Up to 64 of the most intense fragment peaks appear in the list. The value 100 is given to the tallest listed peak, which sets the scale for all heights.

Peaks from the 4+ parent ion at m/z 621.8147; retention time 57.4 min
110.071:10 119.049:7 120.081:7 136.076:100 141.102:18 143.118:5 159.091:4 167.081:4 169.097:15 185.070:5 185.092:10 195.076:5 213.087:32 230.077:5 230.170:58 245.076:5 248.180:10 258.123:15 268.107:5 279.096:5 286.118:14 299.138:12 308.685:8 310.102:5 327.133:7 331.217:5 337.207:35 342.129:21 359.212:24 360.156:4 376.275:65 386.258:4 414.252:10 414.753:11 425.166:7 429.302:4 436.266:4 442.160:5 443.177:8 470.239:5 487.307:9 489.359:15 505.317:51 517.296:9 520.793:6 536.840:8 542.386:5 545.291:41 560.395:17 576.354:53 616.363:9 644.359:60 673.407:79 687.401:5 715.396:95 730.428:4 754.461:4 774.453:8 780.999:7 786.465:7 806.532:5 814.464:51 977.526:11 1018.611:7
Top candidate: [+229.1629]-EWVAVYYDNPDETPAEK[+229.1629]
Reliability: 99%
Share of listed intensity explained: 80% | Bonds covered: 11 of 16 | Measured neutral mass: 2483.230 Da | Stretches of unproven order: Y7-E12
Fragment annotation: 376.28 [y1 +K[+229.1629]], 505.32 [y2 +E], 576.35 [y3 +A], 673.41 [y4 +P], 337.21 [y4^2], 774.45 [y5 +T], 359.21 [b1 +[+229.1629]-E], 545.29 [b2 +W], 644.36 [b3 +V], 715.40 [b4 +A], 814.46 [b5 +V], 977.53 [b6 +Y], 487.31 [y2-H2O], 331.22 [a1], 517.30 [a2], 616.36 [a3], 687.40 [a4], 786.47 [a5], 141.10 [int PA-CO], 169.10 [int PA], 185.09 [int PD-CO], 213.09 [int PD], 230.08 [int DN], 245.08 [int DE], 279.10 [int YD], 299.14 [int YY-CO], 327.13 [int YY], 342.13 [int PDE], 442.16 [int YYD], 443.18 [int PDET], 136.08 [Imm-Y], 159.09 [Imm-W], 230.17 [tag ion]

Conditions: Protease: trypsin.